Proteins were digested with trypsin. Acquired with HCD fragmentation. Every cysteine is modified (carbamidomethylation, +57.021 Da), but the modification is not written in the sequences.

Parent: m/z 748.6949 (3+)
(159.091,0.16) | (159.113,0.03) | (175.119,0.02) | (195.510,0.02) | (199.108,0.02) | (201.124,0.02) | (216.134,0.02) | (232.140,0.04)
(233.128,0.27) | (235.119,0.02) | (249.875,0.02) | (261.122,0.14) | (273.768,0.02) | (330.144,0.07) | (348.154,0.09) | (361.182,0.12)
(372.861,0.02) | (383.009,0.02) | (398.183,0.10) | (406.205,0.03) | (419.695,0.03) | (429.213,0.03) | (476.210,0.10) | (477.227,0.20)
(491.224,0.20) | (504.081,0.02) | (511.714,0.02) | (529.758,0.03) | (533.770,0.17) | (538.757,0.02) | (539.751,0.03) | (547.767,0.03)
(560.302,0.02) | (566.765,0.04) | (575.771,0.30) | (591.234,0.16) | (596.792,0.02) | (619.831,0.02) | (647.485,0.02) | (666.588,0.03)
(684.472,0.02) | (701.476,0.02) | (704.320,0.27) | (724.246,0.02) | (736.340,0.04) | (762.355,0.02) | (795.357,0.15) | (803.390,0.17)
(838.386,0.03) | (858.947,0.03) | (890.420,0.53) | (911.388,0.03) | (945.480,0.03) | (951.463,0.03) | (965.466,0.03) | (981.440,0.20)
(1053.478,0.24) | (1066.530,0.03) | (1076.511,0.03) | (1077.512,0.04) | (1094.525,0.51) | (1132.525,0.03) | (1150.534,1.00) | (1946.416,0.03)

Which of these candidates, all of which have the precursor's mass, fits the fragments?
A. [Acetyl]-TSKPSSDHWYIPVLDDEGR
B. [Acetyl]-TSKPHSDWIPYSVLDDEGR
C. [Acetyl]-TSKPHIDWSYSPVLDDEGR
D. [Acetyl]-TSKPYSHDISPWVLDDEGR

Choice B, [Acetyl]-TSKPHSDWIPYSVLDDEGR. Matching b and y ions: 7 for A, 17 for B, 11 for C and 7 for D.

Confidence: 99%
Peak assignments: y1+ 175.12 | y2+ 232.14 | y3+ 361.18 | y4+ 476.21 | y5+ 591.23 | y6+ 704.32 | y7+ 803.39 | y8+ 890.42 | y9+ 1053.48 | y10+ 1150.53 | y10++ 575.77 | b7+ 795.36 | b7++ 398.18 | b8+ 981.44 | b8++ 491.22 | b9+ 1094.53 | b9++ 547.77 | y10-H2O+ 1132.53 | y10-H2O++ 566.77 | b9-H2O+ 1076.51 | b9-H2O++ 538.76 | b13-NH3++ 762.36 | a9+ 1066.53 | int(SK) 216.13 | int(PY-CO) 233.13 | int(PH) 235.12 | int(PY) 261.12 | int(PYS-H2O) 330.14 | int(PYS) 348.15 | int(PHSDWI) 736.34 | immonium W 159.09